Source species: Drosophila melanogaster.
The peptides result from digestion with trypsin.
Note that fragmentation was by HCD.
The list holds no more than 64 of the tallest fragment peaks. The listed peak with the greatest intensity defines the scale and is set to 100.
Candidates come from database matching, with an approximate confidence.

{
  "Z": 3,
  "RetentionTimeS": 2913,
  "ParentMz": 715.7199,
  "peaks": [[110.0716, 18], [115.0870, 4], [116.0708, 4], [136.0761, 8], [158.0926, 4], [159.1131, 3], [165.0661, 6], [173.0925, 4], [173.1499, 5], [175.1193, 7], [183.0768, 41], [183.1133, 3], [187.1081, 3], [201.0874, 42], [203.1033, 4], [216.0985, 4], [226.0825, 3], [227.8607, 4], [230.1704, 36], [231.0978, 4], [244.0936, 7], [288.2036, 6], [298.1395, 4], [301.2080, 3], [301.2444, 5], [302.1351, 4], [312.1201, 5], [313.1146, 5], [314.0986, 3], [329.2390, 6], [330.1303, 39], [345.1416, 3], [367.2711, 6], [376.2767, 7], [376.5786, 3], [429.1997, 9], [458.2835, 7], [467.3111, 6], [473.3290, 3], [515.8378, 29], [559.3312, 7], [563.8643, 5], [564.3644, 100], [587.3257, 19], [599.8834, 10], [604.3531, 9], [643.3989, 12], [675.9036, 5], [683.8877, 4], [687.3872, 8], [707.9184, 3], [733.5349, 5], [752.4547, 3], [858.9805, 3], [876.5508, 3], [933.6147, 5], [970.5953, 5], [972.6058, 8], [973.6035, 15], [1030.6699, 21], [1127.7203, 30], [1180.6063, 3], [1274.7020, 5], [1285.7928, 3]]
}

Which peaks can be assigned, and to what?
376.2767 y1 +K[TMT6plex], 733.5349 y2 +K[TMT6plex], 367.2711 y2(2+), 933.6147 y4 +AE, 467.3111 y4(2+), 1030.6699 y5 +P, 515.8378 y5(2+), 1127.7203 y6 +P, 564.3644 y6(2+), 599.8834 y7(2+) +A, 1285.7928 y8 +S, 643.3989 y8(2+), 707.9184 y9(2+) +E, 858.9805 y12(2+) +STN, 201.0874 b2 +[Acetyl]-SA, 330.1303 b3 +E, 429.1997 b4 +V, 183.0768 b2-H2O, 312.1201 b3-H2O, 173.0925 a2, 302.1351 a3, 159.1131 int(VS-CO), 187.1081 int(VS), 216.0985 int(TN), 226.0825 int(NE-H2O), 244.0936 int(NE), 298.1395 int(PAE), 345.1416 int(TNE), 752.4547 int(PPAEK[TMT6plex]), 230.1704 whole tag

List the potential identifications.
- [Acetyl]-SAEVSTNESAPPAEK[TMT6plex]K[TMT6plex] [0.99]